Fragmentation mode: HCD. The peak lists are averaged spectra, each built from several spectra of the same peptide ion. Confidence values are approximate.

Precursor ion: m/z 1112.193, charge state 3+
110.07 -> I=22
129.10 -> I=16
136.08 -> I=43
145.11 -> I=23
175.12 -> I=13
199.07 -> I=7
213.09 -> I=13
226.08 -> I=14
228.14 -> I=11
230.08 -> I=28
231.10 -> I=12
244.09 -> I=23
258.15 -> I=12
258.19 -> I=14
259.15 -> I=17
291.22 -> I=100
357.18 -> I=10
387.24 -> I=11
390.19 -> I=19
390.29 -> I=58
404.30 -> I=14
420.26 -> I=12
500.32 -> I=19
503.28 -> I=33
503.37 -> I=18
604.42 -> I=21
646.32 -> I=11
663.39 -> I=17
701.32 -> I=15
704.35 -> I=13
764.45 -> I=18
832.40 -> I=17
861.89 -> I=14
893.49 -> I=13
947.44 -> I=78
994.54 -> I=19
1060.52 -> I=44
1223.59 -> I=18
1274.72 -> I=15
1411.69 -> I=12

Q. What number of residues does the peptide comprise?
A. Number of residues: 26.

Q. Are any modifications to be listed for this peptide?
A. Yes, it is modified: an iTRAQ 4-plex tag on the N-terminus, carbamidomethylation on C22 and an iTRAQ 4-plex tag on K26.

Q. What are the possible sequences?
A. [iTRAQ4plex]-NMLSNQDIYNETENINDSTTEC[Carbamidomethyl]TIVK[iTRAQ4plex]
Confidence: 0.99

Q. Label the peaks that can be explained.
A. 136.08 -> imm. Y, 145.11 -> whole tag, 213.09 -> int(ET-H2O), 228.14 -> int(NI), 230.08 -> int(ND), 231.10 -> int(ET), 244.09 -> int(QD), 259.15 -> b1, 291.22 -> y1, 357.18 -> int(QDI), 390.19 -> b2, 390.29 -> y2, 503.28 -> b3, 503.37 -> y3, 604.42 -> y4, 704.35 -> b5, 764.45 -> y5, 832.40 -> b6, 893.49 -> y6, 947.44 -> b7, 994.54 -> y7, 1060.52 -> b8, 1223.59 -> b9, 1411.69 -> y11

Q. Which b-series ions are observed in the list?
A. b1, b2, b3, b5, b6, b7, b8 and b9.

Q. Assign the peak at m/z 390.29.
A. The peak at m/z 390.29 belongs to y2, i.e. the last 2 residues (VK), charge 1+.

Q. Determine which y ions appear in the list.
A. y1, y2, y3, y4, y5, y6, y7 and y11.